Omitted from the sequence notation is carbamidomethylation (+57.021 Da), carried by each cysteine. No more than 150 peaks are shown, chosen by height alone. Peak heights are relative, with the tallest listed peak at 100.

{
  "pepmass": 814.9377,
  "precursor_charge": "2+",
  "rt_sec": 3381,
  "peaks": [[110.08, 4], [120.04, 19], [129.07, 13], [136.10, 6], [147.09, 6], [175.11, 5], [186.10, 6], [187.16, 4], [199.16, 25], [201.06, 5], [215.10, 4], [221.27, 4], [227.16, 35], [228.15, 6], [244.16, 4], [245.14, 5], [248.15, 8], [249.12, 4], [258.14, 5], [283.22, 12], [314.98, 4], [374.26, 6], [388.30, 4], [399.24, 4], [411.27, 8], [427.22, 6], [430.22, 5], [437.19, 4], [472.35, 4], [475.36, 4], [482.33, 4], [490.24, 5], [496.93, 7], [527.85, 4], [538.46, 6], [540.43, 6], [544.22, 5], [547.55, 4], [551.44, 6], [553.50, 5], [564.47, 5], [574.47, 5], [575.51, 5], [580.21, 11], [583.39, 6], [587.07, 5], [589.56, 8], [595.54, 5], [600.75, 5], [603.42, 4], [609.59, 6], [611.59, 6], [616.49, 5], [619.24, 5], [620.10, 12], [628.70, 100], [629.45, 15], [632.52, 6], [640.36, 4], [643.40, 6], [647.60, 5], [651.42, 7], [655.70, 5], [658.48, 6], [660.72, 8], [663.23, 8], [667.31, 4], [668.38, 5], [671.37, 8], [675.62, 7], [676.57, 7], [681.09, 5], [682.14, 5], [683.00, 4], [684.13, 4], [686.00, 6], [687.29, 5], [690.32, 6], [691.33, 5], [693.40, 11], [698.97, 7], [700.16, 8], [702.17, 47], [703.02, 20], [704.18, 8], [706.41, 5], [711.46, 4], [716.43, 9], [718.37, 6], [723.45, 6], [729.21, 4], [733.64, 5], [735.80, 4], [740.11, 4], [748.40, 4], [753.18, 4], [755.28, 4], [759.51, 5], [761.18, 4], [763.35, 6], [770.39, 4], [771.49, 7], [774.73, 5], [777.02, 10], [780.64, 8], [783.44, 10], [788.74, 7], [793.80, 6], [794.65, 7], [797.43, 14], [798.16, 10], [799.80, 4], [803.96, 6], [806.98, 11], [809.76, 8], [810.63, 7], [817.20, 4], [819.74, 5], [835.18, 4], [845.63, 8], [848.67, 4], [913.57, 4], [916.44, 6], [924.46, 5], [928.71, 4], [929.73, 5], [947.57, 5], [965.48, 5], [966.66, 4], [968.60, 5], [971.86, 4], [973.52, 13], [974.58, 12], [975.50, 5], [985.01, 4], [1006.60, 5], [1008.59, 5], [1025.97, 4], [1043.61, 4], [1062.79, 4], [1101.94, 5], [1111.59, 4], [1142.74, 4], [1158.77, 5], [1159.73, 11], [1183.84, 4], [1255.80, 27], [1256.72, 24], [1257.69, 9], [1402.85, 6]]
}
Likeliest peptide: LLFPGKGNVYEYTK (0.99)
Formula: C78H117N17O21; Mass error: -0.1 ppm; Backbone bonds with an ion: 8 of 13; Source protein: Uncharacterized protein (TGME49_206480, A0A125YZ97); Residues: 165-178; Species: Toxoplasma gondii; Neutral mass: 1627.861 Da; Order taken from the database: G5-K6, N8-E11
Peak identities: 628.70: y11++, 702.17: y12++, 227.16: b2, 1255.80: y11, 199.16: a2, 1256.72: y11 iso1, 120.04: immonium F, 129.07: y1-H2O, 973.52: y8, 580.21: y10++, 411.27: y3, 248.15: y2, 916.44: y7, 147.09: y1, 136.10: immonium Y, 374.26: b3

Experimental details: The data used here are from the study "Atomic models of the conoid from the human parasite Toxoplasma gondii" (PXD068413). Material from Toxoplasma gondii was analysed. For digestion, trypsin was used. The instrument was Orbitrap Eclipse. Low-resolution MS/MS; allow 0.5 m/z on fragment masses.